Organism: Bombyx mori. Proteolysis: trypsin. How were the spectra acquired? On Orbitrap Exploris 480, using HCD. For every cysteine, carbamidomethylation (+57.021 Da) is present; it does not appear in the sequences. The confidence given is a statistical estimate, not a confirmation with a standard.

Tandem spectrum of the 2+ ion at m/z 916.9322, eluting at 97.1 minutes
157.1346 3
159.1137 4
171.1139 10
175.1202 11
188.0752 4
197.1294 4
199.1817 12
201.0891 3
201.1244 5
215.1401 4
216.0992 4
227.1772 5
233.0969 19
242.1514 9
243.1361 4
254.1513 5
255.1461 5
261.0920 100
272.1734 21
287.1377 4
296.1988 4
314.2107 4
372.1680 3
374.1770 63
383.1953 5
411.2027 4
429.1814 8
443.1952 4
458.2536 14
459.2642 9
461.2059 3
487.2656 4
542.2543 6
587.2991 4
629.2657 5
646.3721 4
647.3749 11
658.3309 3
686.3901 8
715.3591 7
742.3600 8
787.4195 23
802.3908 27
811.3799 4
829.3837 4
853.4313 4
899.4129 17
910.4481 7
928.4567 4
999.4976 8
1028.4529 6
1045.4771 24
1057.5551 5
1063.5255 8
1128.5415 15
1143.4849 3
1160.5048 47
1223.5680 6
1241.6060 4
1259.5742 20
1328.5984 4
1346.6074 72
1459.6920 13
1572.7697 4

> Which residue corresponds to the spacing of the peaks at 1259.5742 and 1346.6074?
That is a gap of 87.0332, so it matches serine (S) (residue mass 87.0320).

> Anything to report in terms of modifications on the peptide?
No, none to report.

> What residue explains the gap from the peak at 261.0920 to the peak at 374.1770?
Between the peaks lies a gap of 113.0850, matching leucine or isoleucine (L/I), for which the residue mass is 113.0841.

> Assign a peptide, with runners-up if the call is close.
{"MELISVDQDSGAEWPR": 0.99}

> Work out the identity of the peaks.
175.1202 [y1], 199.1817 [int. LI-CO], 201.0891 [int. AE], 201.1244 [int. IS], 215.1401 [int. EL-CO], 216.0992 [int. SGA], 227.1772 [int. LI], 233.0969 [a2], 243.1361 [int. EL], 255.1461 [y2-NH3], 261.0920 [b2], 272.1734 [y2], 296.1988 [int. LIS-H2O], 314.2107 [int. LIS], 374.1770 [b3], 458.2536 [y3], 459.2642 [a4], 487.2656 [b4], 587.2991 [y4], 658.3309 [y5], 715.3591 [y6], 802.3908 [y7], 1028.4529 [y9-NH3], 1045.4771 [y9], 1143.4849 [y10-NH3], 1160.5048 [y10], 1259.5742 [y11], 1328.5984 [y12-H2O], 1346.6074 [y12], 1459.6920 [y13], 1572.7697 [y14]

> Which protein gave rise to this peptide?
Vitellogenin (VG, Q27309), residues 296 to 311 (other genes whose proteins hold it: 1).

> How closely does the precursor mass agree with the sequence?
That is an error of +4.8 ppm, since the calculated m/z is 916.9278.